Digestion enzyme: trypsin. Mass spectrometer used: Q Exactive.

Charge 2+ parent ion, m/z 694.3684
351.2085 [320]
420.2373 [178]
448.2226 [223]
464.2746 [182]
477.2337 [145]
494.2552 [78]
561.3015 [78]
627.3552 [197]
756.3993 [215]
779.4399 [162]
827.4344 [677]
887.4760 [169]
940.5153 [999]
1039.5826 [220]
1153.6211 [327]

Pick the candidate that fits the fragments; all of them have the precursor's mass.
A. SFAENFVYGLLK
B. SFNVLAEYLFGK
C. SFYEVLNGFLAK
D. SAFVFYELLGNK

B fits best. Counting the matched b and y ions gives 1 for A, 9 for B, 1 for C and 0 for D.

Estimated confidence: almost certain, 99%
Fragment annotation:
351.2085	y3
448.2226	b4
477.2337	internal-LAEY
561.3015	b5
627.3552	y5
756.3993	y6
827.4344	y7
940.5153	y8
1039.5826	y9
1153.6211	y10